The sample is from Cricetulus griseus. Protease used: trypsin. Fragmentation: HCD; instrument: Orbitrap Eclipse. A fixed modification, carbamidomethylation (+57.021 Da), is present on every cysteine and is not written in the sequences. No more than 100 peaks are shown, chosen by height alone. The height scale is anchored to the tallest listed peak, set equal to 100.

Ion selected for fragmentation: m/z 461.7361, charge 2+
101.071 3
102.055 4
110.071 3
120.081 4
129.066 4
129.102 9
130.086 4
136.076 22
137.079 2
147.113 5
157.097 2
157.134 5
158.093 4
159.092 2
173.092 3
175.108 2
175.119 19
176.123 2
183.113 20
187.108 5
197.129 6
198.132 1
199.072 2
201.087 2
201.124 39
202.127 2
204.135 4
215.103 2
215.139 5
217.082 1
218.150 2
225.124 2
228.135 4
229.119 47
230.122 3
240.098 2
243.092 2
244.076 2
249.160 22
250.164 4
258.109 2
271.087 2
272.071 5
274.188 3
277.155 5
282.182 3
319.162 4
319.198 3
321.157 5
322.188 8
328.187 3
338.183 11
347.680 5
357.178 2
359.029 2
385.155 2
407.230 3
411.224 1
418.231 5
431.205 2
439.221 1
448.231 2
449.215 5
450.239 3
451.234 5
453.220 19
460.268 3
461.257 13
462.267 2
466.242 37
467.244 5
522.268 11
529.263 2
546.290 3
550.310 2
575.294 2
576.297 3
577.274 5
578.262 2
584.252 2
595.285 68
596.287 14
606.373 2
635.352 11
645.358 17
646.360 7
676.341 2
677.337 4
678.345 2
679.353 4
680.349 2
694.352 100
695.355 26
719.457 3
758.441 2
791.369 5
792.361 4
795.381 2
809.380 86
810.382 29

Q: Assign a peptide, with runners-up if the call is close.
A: LDVEQYR (0.99)

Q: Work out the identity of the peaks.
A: 175.12 (y1) | 338.18 (y2) | 466.24 (y3) | 595.29 (y4) | 694.35 (y5) | 347.68 (y5^2+) | 809.38 (y6) | 229.12 (b2) | 328.19 (b3) | 158.09 (y1-17) | 321.16 (y2-17) | 448.23 (y3-18) | 449.22 (y3-17) | 577.27 (y4-18) | 578.26 (y4-17) | 676.34 (y5-18) | 791.37 (y6-18) | 792.36 (y6-17) | 439.22 (b4-18) | 201.12 (a2) | 453.22 (prec-17^2+) | 187.11 (internal DV-28) | 215.10 (internal DV) | 240.10 (internal EQ-18) | 258.11 (internal EQ) | 357.18 (internal VEQ) | 101.07 (imm Q) | 102.06 (imm E) | 136.08 (imm Y) | 137.08 (imm Y isotope) | 176.12 (y1 isotope) | 202.13 (a2 isotope) | 230.12 (b2 isotope) | 467.24 (y3 isotope) | 596.29 (y4 isotope) | 695.36 (y5 isotope) | 810.38 (y6 isotope)
Looks chimeric with: YIVQVDGK (2+, m/z 461.26): 147.11 (y1) | 204.14 (y2) | 277.16 (b2) | 319.16 (y3) | 418.23 (y4) | 546.29 (y5) | 645.36 (y6) | 758.44 (y7)